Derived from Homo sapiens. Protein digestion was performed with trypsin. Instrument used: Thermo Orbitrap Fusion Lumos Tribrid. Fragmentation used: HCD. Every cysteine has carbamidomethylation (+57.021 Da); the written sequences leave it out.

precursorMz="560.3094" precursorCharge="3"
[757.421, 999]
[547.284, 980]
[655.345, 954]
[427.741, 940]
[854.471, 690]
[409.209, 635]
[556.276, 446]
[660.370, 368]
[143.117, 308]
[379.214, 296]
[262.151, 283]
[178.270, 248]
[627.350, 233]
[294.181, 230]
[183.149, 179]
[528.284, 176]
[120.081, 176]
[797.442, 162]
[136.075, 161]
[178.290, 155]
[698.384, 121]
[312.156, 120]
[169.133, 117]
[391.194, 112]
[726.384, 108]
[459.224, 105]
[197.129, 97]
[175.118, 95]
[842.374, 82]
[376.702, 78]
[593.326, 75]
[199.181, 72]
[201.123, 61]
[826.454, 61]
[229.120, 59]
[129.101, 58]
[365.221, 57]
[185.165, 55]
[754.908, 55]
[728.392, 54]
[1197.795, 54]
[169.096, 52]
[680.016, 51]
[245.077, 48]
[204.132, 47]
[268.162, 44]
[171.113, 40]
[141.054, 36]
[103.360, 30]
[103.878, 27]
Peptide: GLPPVDFVPPIGVESR
Estimated probability: 99%
Alternatives: none close
Mods: none
Molecular formula: C78H123N19O22
Monoisotopic mass: 1677.9090 Da
Mass error: -1.6 ppm
Matched intensity: 80%
Cleavages seen: 11 of 15
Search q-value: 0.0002
Precursor neutral mass: 1677.906 Da
Residues whose order the peaks leave open: G1-L2, V5-F7, G12-V13
Interpreted peaks: imm. F at 120.081, a2 at 143.117, internal PV-28 at 169.133, b2 at 171.113, y1 at 175.118, internal PV at 197.129, internal VE-28 at 201.123, internal VE at 229.120, y2 at 262.151, b3 at 268.162, internal PPV at 294.181, internal PVD at 312.156, b4 at 365.221, y7^2 at 379.214, y3 at 391.194, internal PPVD at 409.209, y8^2 at 427.741, internal PVDF at 459.224, y5 at 547.284, internal PPVDF at 556.276, internal PPIGVE at 593.326, internal PPVDFV at 655.345, y6 at 660.370, a7 at 698.384, b7 at 726.384, y14^2 at 754.908, y7 at 757.421, y8 at 854.471